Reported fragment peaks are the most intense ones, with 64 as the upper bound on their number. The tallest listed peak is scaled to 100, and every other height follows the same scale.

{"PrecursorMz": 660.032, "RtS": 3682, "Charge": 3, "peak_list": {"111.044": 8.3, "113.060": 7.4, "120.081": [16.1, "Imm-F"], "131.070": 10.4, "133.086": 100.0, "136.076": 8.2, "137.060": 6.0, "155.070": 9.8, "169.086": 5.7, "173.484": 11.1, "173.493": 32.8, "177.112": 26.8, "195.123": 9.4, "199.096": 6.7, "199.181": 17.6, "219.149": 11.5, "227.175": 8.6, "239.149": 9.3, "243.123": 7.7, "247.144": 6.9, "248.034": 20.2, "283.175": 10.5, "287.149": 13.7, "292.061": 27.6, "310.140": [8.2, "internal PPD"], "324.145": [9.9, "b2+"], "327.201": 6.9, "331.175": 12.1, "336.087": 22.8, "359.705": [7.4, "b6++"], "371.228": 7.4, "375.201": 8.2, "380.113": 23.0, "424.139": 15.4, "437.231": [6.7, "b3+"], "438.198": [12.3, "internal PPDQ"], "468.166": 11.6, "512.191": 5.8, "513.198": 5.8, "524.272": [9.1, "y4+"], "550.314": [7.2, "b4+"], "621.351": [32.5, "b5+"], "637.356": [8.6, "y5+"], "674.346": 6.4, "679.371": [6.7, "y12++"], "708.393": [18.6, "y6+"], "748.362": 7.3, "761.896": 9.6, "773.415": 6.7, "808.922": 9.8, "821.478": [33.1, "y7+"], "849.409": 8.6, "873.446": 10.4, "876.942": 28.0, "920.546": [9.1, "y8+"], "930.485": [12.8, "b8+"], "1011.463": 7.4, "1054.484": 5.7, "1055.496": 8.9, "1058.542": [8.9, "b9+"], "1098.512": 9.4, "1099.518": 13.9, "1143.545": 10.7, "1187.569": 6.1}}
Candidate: WHIIAPPDQVIALTFEK, probability 99%
Modifications: none
Monoisotopic mass: 1977.0724 Da
Intensity explained: 24%
Protein match: Procollagen C-endopeptidase enhancer 1 (PCOLCE, Q15113)
Protein positions: 188-204
Species: Homo sapiens
Observed mass: 1977.074 Da

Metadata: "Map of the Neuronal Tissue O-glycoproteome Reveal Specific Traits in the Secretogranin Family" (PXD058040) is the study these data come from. Species of origin: Homo sapiens. Recorded for this sample: strain: SH-SY5Y; material: conditioned culture medium (secretome); genotype: wild type; medium: serum-free RPMI. For digestion, trypsin was used. MS/MS on Orbitrap Fusion, fragmentation by HCD.